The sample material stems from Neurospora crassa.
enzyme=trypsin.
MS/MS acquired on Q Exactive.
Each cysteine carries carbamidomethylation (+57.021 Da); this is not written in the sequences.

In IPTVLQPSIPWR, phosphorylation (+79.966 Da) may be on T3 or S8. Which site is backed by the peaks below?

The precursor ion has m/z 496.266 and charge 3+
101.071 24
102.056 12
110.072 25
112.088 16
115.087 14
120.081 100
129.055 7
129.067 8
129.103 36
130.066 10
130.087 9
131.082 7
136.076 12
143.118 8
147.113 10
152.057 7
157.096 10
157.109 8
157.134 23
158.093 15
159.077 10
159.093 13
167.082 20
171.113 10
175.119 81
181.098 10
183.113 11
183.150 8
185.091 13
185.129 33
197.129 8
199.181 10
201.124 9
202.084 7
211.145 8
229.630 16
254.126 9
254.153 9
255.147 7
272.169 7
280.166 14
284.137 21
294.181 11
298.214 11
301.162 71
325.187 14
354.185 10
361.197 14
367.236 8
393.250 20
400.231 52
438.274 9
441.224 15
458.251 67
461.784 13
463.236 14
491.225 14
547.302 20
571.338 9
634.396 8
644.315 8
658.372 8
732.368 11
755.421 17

The modification is assigned to T3: IPT(+79.97)VLQPSIPWR. The site that agrees with b4 at 491.225, b6 at 732.368 and y6 at 755.421 is T3 and not S8.

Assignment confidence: near certain, 99%
Assignments: imm. Q (101.071); imm. R-NH3 (112.088); y1-H2O (157.109); y1-NH3 (158.093); imm. W (159.093); y1 (175.119); a2 (183.150); b2 (211.145); y3 2+ (229.630); b3-H3PO4 (294.181); y2 (361.197); b4-H3PO4 (393.250); int(VLQP) (438.274); y3-NH3 (441.224); y3 (458.251); b4 (491.225); y4 (571.338); b6-H3PO4 (634.396); y5 (658.372); b6 (732.368); y6 (755.421)